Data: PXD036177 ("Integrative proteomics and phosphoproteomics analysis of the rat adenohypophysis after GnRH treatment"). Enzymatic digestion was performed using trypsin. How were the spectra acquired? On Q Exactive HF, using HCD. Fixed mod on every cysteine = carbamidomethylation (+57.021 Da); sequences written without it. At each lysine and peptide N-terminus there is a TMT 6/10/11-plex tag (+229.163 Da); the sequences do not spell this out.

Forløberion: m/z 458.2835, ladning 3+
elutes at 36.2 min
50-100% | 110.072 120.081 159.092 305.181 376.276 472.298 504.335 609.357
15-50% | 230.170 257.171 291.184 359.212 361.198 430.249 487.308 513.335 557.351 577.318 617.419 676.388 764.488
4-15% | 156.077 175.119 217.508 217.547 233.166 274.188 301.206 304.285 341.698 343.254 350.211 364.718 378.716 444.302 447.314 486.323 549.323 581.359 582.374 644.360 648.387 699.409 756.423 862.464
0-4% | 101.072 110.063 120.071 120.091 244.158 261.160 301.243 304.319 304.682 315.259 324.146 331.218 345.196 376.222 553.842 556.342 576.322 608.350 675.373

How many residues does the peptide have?
A total of 7 residues.

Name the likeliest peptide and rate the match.
ELHFLQK, probability 99%

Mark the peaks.
101.07 (imm(Q)), 110.07 (imm(H)), 120.08 (imm(F)), 230.17 (whole tag), 233.17 (int(FL-CO)), 244.16 (y2-NH3++), 261.16 (int(FL)), 305.18 (b3++), 331.22 (a1), 359.21 (b1), 376.28 (y1), 378.72 (b4++), 444.30 (a2), 472.30 (b2), 486.32 (y2-H2O), 487.31 (y2-NH3), 504.34 (y2), 581.36 (a3), 609.36 (b3), 617.42 (y3), 756.42 (b4), 764.49 (y4)

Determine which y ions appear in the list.
y1, y2, y3 and y4.